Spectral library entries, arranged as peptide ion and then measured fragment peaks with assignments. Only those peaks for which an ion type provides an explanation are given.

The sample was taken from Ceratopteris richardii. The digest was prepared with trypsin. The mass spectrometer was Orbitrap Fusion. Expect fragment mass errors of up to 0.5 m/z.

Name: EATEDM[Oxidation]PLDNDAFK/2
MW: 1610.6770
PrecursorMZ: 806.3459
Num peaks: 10
528.19 10 b5-H2O
594.18 11 y5
675.21 33 b6-H2O
693.18 15 b6
709.35 17 y6
919.37 100 y8
920.38 45 y8 13C
1066.52 23 y9
1067.51 15 y9 13C
1181.56 23 y10
P(correct): 99%

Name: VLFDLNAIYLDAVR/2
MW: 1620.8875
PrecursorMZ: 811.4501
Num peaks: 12
573.27 25 y5
736.31 100 y6
737.23 32 y6 13C
756.33 22 b7-NH3
773.44 27 b7
849.62 45 y7
886.52 23 b8
920.59 33 y8
1034.52 59 y9
1049.59 24 b9
1162.54 28 b10
1262.68 44 y11
P(correct): 99%

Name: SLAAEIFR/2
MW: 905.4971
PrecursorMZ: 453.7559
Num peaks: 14
173.06 24 a2
201.03 24 b2
272.07 13 b3
322.13 7 y2
343.04 10 b4
435.15 14 y3
472.17 4 b5
564.16 18 y4
565.20 5 y4 13C
585.22 5 b6
635.16 26 y5
636.17 6 y5 13C
706.19 100 y6
707.21 36 y6 13C
P(correct): 99%